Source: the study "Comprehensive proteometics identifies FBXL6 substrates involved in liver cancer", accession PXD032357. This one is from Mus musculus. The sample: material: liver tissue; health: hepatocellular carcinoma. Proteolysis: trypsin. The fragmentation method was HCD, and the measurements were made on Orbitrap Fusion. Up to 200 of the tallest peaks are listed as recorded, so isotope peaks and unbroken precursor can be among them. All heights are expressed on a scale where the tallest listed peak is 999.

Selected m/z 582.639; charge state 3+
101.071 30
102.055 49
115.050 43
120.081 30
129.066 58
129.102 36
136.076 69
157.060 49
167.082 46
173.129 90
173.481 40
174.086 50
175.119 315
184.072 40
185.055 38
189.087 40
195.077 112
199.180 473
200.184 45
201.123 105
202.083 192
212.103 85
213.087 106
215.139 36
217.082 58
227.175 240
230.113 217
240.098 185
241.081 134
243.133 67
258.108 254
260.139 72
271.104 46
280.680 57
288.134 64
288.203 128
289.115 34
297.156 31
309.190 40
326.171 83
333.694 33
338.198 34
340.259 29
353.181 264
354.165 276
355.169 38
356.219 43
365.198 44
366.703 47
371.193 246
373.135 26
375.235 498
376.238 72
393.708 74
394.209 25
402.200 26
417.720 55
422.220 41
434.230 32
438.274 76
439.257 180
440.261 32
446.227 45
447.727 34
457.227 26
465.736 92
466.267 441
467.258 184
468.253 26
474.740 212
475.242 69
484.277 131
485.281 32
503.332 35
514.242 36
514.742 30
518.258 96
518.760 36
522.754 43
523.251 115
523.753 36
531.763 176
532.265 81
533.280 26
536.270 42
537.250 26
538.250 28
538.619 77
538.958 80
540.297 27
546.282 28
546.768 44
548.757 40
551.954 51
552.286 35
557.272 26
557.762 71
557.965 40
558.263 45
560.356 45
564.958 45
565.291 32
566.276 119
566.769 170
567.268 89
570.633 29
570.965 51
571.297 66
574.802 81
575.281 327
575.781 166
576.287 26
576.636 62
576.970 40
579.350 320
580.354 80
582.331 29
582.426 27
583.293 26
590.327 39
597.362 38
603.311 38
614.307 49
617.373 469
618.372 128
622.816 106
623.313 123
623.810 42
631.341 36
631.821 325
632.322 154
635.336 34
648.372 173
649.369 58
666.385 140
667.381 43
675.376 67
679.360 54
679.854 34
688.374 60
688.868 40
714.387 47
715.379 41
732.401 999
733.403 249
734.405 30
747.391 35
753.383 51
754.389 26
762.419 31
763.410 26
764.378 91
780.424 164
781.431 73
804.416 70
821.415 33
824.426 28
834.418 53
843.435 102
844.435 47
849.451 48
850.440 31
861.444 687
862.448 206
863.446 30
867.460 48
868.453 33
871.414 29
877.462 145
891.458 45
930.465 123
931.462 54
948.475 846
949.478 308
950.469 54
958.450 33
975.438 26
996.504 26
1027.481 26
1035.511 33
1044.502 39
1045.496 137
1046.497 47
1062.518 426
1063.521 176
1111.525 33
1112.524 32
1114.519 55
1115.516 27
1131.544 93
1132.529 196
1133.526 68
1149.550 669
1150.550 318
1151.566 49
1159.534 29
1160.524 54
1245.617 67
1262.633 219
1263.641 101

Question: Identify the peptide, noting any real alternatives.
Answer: {"QELILSNSEDK[GG]SIR": "very high, 99%"}

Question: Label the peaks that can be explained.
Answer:
175.119	y1
288.203	y2
375.235	y3
617.373	y4
309.190	y4++
732.401	y5
366.703	y5++
861.444	y6
948.475	y7
474.740	y7++
1062.518	y8
531.763	y8++
1149.550	y9
575.281	y9++
1262.633	y10
631.821	y10++
258.108	b2
371.193	b3
484.277	b4
597.362	b5
714.387	y5-H2O
715.379	y5-NH3
843.435	y6-H2O
422.220	y6-H2O++
930.465	y7-H2O
465.736	y7-H2O++
1044.502	y8-H2O
1045.496	y8-NH3
522.754	y8-H2O++
523.251	y8-NH3++
1131.544	y9-H2O
1132.529	y9-NH3
566.276	y9-H2O++
566.769	y9-NH3++
1245.617	y10-NH3
622.816	y10-H2O++
623.313	y10-NH3++
679.360	y11-H2O++
240.098	b2-H2O
241.081	b2-NH3
353.181	b3-H2O
354.165	b3-NH3
466.267	b4-H2O
579.350	b5-H2O
666.385	b6-H2O
780.424	b7-H2O
867.460	b8-H2O
996.504	b9-H2O
1111.525	b10-H2O
101.071	a1
230.113	a2
576.636	p-H2O+++
173.129	internal-LS-CO
174.086	internal-SN-CO
184.072	internal-SN-H2O
189.087	internal-SE-CO
199.180	internal-LI-CO
201.123	internal-LS
202.083	internal-SN
215.139	internal-EL-CO
217.082	internal-SE
227.175	internal-LI
243.133	internal-EL
271.104	internal-SNS-H2O
289.115	internal-SNS
340.259	internal-LIL
356.219	internal-ELI
402.200	internal-LSNS
102.055	Imm-E
200.184	internal-LI-CO isotope
355.169	b3-NH3 isotope
376.238	y3 isotope
475.242	y7++ isotope
485.281	b4 isotope
523.753	y8-NH3++ isotope
532.265	y8++ isotope
567.268	y9-NH3++ isotope
575.781	y9++ isotope
576.287	y9++ 2nd isotope
576.970	p-H2O+++ isotope
580.354	b5-H2O isotope
618.372	y4 isotope
623.810	y10-NH3++ isotope
632.322	y10++ isotope
733.403	y5 isotope
734.405	y5 2nd isotope
781.431	b7-H2O isotope
844.435	y6-H2O isotope
862.448	y6 isotope
863.446	y6 2nd isotope
931.462	y7-H2O isotope
949.478	y7 isotope
1046.497	y8-NH3 isotope
1063.521	y8 isotope
1112.524	b10-H2O isotope
1133.526	y9-NH3 isotope
1150.550	y9 isotope
1263.641	y10 isotope

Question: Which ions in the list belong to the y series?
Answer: y1, y2, y3, y4, y5, y6, y7, y8, y9 and y10.

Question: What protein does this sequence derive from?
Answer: Coatomer subunit alpha (Copa, Q8CIE6), residues 261 to 274.

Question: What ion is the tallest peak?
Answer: m/z: 732.401 | Ion: y5 | Description: the last 5 residues (DKSIR), charge 1+

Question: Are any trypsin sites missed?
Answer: None present.